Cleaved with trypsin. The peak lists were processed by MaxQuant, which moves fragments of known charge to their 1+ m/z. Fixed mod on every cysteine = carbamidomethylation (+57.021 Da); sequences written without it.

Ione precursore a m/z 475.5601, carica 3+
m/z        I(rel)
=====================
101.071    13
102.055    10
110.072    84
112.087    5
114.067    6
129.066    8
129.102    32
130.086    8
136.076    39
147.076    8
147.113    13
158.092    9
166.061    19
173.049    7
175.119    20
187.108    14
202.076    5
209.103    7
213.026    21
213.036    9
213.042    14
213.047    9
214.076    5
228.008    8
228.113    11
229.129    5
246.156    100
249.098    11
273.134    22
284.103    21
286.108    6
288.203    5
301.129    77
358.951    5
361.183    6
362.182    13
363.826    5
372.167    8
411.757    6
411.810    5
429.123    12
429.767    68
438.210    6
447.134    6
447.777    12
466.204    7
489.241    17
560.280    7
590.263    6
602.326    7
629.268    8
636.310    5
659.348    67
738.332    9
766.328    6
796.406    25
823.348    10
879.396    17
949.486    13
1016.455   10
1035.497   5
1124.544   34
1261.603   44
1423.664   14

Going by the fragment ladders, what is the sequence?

The precursor ion (m/z 475.5601, charge 3+) has a neutral mass of 1423.658 Da.

Stepping through the y ions from the C-terminus, beginning from water plus a proton (19.018):
y1 175.119: +156.101 = R
y2 246.156: +71.037 = A
y3 361.183: +115.027 = D
y4 489.241: +128.058 = Q
y5 602.326: +113.085 = L/I
y6 659.348: +57.022 = G
y7 796.406: +137.058 = H
y ion 1124.544: +328.138 = residues left unassigned
y ion 1261.603: +137.059 = H
The last y ion falls 163.06 short of MH+, which corresponds to Y

The b-ion series, read from the N-terminus, with a start of 1.007 (one proton):
b2 301.129: +300.122 = a gap (could be H + Y, or N + W, in either order)
b3 372.167: +71.038 = A
b5 629.268: +257.101 = a gap (could be A + W, or C(+57.02) + P, or E + Q, in either order)
b6 766.328: +137.060 = H
b7 823.348: +57.020 = G

What the steps support is YHA<257.101>HGLQDAR; they leave the rest open. Leu and Ile weigh the same, so both are written L.

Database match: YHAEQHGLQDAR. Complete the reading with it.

Gap 257.101 -> EQ (257.101)
The peptide's calculated mass is 1423.659 Da.

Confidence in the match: confident
Fragment annotation:
ion	m/z
y2	246.156
immonium H	110.072
b2	301.129
y6	659.348
y11	1261.603
immonium Y	136.076
y10	1124.544
y7	796.406
a2	273.134
y1	175.119
y4	489.241
immonium Q	101.071
b7	823.348
immonium E	102.055
y1-NH3	158.092
a6	738.332
b3	372.167
b5	629.268
y5	602.326
internal-HA	209.103
internal-HAEQ	466.204
b10++	590.263
b6	766.328
y3	361.183
y9-H2O	1035.497
y2-NH3	229.129
immonium R-NH3	112.087